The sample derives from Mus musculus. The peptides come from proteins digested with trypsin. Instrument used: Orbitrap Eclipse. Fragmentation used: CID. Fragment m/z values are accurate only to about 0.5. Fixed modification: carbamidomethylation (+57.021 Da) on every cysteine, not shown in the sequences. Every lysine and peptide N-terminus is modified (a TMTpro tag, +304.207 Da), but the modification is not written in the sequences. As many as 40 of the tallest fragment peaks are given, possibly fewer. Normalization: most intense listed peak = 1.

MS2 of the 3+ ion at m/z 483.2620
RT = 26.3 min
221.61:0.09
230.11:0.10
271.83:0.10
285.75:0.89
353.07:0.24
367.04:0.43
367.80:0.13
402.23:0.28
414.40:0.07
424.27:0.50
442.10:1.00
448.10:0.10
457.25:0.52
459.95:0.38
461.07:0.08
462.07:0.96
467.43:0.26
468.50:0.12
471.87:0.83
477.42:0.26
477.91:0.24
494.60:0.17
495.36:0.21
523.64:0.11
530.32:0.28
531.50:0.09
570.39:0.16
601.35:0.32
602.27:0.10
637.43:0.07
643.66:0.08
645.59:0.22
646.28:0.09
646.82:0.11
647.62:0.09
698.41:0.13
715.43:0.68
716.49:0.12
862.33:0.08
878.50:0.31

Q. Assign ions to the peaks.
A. 221.61 b1++, 285.75 b2++, 402.23 y3+, 414.40 a1+, 424.27 b4++, 459.95 b5++, 477.42 p-H2O+++, 523.64 b6++, 530.32 y4+, 531.50 y4+ M+1, 570.39 b2+, 601.35 y5+, 602.27 y5+ M+1, 637.43 b8++, 698.41 y6-NH3+, 715.43 y6+, 716.49 y6+ M+1, 878.50 y7+

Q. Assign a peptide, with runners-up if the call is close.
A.
#1 HQYNAQLNR, 0.99